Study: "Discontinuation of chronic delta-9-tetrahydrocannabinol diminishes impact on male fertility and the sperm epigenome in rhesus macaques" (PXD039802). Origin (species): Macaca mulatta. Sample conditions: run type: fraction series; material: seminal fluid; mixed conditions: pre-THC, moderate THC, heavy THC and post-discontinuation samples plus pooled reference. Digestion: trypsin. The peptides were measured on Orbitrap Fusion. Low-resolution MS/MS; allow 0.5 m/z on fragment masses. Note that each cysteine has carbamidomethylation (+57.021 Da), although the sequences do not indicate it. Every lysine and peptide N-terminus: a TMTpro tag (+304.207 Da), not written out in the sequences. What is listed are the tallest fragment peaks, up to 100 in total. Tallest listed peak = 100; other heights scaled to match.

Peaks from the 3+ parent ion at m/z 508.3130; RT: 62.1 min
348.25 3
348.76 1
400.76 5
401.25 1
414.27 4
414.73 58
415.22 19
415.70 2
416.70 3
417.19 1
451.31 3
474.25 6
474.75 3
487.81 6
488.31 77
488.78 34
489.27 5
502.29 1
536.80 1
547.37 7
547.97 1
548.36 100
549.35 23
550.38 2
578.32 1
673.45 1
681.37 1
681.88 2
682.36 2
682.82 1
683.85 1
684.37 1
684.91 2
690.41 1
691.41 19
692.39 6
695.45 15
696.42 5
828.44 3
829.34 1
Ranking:
- SVSLHFPK: 99%
Modifications: only the fixed ones
Molecular formula: C59[13C]14H117N13[15N]4O17
Monoisotopic mass: 1521.9164 Da
Share of listed intensity explained: 73%
Bond coverage: 4 of 7
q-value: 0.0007
Taxon: Macaca mulatta
Order taken from the database: S1-L4
Peak annotations:
548.36: y2
488.31: b6++
414.73: b5++
549.35: y2 13C
691.41: b4
695.45: y3
692.39: b4 13C
696.42: y3 13C
451.31: y1
828.44: b5
416.70: y4++
348.25: y3++
829.34: b5 13C